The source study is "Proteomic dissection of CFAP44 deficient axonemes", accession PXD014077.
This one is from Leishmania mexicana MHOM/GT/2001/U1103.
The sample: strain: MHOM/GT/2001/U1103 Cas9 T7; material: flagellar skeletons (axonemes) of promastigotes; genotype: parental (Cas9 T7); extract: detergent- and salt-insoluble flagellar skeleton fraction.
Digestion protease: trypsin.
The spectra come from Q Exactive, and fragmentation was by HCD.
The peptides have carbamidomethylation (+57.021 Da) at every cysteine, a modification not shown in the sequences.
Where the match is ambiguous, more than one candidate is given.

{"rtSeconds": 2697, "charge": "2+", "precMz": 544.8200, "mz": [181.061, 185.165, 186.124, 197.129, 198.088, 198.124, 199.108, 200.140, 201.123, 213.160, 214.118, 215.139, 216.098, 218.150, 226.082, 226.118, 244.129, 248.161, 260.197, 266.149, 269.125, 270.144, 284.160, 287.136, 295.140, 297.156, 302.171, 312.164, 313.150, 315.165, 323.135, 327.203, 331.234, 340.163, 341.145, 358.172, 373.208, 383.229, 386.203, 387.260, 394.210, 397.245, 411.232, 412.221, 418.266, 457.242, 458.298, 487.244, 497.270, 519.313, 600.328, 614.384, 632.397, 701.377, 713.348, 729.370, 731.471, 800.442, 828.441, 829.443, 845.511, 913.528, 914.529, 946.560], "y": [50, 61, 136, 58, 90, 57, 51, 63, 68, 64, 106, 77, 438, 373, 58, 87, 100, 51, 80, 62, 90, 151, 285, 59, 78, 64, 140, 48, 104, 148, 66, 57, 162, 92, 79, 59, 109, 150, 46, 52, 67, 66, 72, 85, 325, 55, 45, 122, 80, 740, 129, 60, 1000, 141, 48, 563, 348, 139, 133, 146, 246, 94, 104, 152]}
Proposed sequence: AATNVLTSLAK - high
Modifications: none | Chemical formula: C47H85N13O16 | Calculated mass: 1087.6237 Da | Precursor error: +1.6 ppm | Matched intensity: 66% | Cleavages seen: 8 of 10 | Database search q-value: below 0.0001 | Organism: Leishmania mexicana | Order taken from the database: A10-K11
Annotation: 218.150 [y2] | 331.234 [y3] | 418.266 [y4] | 519.313 [y5] | 632.397 [y6] | 731.471 [y7] | 845.511 [y8] | 946.560 [y9] | 244.129 [b3] | 358.172 [b4] | 457.242 [b5] | 200.140 [y2-H2O] | 201.123 [y2-NH3] | 614.384 [y6-H2O] | 226.118 [b3-H2O] | 340.163 [b4-H2O] | 341.145 [b4-NH3] | 185.165 [internal VL-CO] | 186.124 [internal NV-CO] | 197.129 [internal LT-H2O] | 198.088 [internal TN-H2O] | 213.160 [internal VL] | 214.118 [internal NV] | 215.139 [internal LT] | 216.098 [internal TN] | 269.125 [internal ATN-H2O] | 284.160 [internal LTS-H2O] | 287.136 [internal ATN] | 297.156 [internal TNV-H2O] | 302.171 [internal LTS] | 315.165 [internal TNV] | 327.203 [internal NVL] | 373.208 [internal TSLA] | 386.203 [internal ATNV]